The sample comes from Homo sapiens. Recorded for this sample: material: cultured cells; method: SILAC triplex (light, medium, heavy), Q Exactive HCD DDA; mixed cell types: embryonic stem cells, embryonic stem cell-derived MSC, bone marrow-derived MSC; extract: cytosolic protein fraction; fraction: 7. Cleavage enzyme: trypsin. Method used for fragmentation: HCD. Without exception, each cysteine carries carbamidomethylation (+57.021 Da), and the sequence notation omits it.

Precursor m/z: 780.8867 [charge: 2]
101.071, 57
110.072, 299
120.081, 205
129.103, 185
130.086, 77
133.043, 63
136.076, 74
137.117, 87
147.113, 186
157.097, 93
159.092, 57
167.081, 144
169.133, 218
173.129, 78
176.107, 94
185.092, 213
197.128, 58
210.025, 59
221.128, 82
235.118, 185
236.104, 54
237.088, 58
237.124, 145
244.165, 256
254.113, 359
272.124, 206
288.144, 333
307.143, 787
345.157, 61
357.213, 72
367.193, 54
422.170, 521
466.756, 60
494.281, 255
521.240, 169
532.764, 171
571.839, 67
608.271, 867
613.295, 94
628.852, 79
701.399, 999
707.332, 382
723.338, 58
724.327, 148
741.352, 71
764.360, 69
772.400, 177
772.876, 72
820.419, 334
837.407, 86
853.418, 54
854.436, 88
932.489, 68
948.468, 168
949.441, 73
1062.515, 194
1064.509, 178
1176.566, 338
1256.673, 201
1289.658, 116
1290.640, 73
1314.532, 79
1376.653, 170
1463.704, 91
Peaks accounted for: 101.07 [Q immonium]; 129.10 [y1-H2O]; 130.09 [y1-NH3]; 133.04 [C(cam) immonium]; 147.11 [y1]; 157.10 [a2]; 167.08 [b2-H2O]; 185.09 [b2]; 254.11 [b3-H2O]; 272.12 [b3]; 307.14 [y2]; 367.19 [b4-H2O]; 422.17 [y3]; 521.24 [y4]; 608.27 [y5]; 613.30 [b6]; 707.33 [y6]; 723.34 [b7-H2O]; 724.33 [b7-NH3]; 741.35 [b7]; 820.42 [y7]; 837.41 [b8-NH3]; 854.44 [b8]; 948.47 [y8]; 1062.52 [y9]; 1176.57 [y10]; 1289.66 [y11]; 1463.70 [y13]
Best match: PSSLNNQLVSVDCK (confidence 0.99)
Modifications: only the fixed ones
Precursor mass error: -1.6 ppm
Intensity explained: 54%
Taxon: Homo sapiens
Observed mass: 1559.759 Da